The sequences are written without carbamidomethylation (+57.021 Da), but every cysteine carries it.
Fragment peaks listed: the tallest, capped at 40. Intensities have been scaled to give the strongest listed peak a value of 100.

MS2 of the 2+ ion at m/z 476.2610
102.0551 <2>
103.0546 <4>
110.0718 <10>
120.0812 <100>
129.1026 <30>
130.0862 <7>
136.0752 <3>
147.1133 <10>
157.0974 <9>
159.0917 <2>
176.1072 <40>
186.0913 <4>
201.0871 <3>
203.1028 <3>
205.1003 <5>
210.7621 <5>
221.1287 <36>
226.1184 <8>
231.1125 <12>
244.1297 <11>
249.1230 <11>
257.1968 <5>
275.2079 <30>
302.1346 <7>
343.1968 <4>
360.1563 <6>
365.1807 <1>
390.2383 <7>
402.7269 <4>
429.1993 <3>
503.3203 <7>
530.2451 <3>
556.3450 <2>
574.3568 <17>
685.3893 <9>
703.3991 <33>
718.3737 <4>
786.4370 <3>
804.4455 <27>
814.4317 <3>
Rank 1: FTEALDKK
P(correct): 99%
Lower-ranked matches: nothing close
Elemental formula: C43H70N10O14 | Calculated monoisotopic mass: 950.5073 Da | Mass error: +0.2 ppm | Matched intensity: 78% | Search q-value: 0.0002 | Source protein: Spore coat protein (sipL, Q181G7) | Protein positions: 434-441 | Taxon: Clostridioides difficile | Neutral mass: 950.507 Da
Annotation: 102.0551 Imm-E | 120.0812 Imm-F | 129.1026 y1-H2O | 130.0862 y1-NH3 | 147.1133 y1 | 201.0871 internal EA | 221.1287 a2 | 231.1125 b2-H2O | 244.1297 internal DK | 249.1230 b2 | 257.1968 y2-H2O | 275.2079 y2 | 302.1346 internal TEA | 343.1968 y6-H2O 2+ | 360.1563 b3-H2O | 390.2383 y3 | 402.7269 y7 2+ | 429.1993 internal EALD | 503.3203 y4 | 556.3450 y5-H2O | 574.3568 y5 | 685.3893 y6-H2O | 703.3991 y6 | 786.4370 y7-H2O | 804.4455 y7

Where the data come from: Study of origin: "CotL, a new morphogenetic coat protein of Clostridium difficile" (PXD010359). Organism of origin: Clostridioides difficile 630. Sample conditions: strain: 630; material: spores; extract: total spore proteins, urea 8 M. The protein sample was treated with trypsin for digestion. Fragmentation was carried out by HCD, with Q Exactive HF as the instrument.